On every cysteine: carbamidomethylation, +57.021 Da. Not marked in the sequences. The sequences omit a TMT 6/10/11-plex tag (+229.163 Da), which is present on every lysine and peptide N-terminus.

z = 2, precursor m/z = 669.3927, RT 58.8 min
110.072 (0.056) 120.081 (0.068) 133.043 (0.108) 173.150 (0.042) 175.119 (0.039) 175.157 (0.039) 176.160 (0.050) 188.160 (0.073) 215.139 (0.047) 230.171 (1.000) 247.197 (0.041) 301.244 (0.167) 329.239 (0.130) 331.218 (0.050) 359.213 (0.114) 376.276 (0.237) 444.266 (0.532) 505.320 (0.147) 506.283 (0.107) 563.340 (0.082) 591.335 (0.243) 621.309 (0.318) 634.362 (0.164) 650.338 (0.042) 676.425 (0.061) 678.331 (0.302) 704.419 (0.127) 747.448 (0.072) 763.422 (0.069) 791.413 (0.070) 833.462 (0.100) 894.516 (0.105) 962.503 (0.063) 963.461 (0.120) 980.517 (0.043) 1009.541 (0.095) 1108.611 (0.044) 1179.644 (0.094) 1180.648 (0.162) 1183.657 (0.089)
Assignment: VDFIEEK
Match confidence: confident
Mods: only the fixed ones
Matched intensity: 62%
Bond coverage: 6 of 6
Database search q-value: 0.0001
Protein match: Large ribosomal subunit protein mL39 (Mrpl39, Q9JKF7)
Position in protein: 234-240
Protein's organism: Mus musculus
Neutral mass: 1336.771 Da
Residues whose order the peaks leave open: none
Annotated peaks:
m/z 376.276: y1+
m/z 505.320: y2+
m/z 634.362: y3+
m/z 747.448: y4+
m/z 894.516: y5+
m/z 1009.541: y6+
m/z 329.239: b1+
m/z 444.266: b2+
m/z 591.335: b3+
m/z 704.419: b4+
m/z 833.462: b5+
m/z 962.503: b6+
m/z 301.244: a1+
m/z 563.340: a3+
m/z 676.425: a4+
m/z 120.081: Imm-F
m/z 230.171: cleaved tag

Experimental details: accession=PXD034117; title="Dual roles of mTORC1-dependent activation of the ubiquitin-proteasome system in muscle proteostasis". The sample comes from Mus musculus. The sample: material: skeletal muscle. Proteolysis was carried out with trypsin. Which instrument? Q Exactive HF.